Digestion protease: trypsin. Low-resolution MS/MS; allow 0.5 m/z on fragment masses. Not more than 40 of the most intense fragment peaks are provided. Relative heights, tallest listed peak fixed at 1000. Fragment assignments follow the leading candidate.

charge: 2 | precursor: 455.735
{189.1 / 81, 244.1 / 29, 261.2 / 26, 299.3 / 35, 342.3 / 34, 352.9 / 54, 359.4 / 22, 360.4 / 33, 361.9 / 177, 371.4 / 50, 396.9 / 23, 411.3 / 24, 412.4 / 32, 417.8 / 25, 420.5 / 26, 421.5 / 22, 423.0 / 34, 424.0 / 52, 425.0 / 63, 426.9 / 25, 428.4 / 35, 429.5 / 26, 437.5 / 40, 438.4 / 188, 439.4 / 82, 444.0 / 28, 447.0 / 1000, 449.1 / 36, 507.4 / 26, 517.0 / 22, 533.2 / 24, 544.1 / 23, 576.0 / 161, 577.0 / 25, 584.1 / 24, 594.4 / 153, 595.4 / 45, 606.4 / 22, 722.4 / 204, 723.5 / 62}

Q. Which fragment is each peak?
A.
261.2  y2 +NK
360.4  y3 +V
507.4  y4 +F
594.4  y5 +S
722.4  y6 +Q
361.9  y6^2
189.1  b2 +ST
342.3  y3-H2O
299.3  b3-H2O
533.2  b5-H2O
447.0  precursor-H2O^2
595.4  y5 iso1
723.5  y6 iso1

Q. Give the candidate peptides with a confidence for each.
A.
  STQSFVNK 99%

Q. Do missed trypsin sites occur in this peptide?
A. No missed sites.

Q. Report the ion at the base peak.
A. It is precursor-H2O^2 at m/z 447.0: the whole peptide after loss of water.

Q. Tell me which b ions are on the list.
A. b2.

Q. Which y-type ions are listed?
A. y2, y3, y4, y5 and y6.